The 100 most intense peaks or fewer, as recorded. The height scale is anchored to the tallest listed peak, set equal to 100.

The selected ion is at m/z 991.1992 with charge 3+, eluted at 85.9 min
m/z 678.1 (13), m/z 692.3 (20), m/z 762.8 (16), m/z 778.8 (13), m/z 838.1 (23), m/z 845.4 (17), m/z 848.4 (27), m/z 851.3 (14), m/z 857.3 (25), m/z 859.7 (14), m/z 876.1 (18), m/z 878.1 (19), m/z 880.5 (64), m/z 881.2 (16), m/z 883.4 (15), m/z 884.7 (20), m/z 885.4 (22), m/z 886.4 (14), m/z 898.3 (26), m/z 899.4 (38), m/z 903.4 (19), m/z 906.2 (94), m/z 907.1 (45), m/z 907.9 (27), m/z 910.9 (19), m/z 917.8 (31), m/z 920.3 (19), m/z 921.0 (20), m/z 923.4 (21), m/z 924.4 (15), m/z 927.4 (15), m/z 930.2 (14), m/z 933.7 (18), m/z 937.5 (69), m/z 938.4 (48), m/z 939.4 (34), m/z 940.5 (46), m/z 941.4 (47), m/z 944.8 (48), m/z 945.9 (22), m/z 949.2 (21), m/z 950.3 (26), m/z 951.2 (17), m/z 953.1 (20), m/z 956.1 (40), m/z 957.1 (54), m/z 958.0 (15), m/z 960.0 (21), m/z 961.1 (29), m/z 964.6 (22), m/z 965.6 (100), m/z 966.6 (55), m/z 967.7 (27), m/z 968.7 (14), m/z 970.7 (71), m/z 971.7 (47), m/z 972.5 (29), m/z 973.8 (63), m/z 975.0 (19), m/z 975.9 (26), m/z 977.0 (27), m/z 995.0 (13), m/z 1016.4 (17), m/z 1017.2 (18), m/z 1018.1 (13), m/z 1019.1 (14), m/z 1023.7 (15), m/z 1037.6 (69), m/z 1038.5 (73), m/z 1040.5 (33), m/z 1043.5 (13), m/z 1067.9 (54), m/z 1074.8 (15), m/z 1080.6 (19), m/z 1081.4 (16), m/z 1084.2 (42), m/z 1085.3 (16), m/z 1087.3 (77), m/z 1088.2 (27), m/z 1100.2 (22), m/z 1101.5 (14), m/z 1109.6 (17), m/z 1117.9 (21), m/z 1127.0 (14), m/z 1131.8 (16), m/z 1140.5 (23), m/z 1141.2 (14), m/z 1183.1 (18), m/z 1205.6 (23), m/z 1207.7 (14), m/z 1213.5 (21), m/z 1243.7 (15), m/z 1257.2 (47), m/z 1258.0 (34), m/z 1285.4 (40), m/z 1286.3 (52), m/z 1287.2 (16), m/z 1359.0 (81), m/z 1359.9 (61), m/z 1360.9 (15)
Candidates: {"(cam)-VVFGPELVSLDPEEQFTVLSLSAGRPK": "25%"}
Peaks accounted for: 937.5 [y17^2]; 1037.6 [y19^2]; 1087.3 [y20^2]; 1285.4 [y24^2]; 1359.0 [y25^2]

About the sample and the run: Proteolysis: trypsin. The data were collected using CID fragmentation. Expect fragment mass errors of up to 0.5 m/z.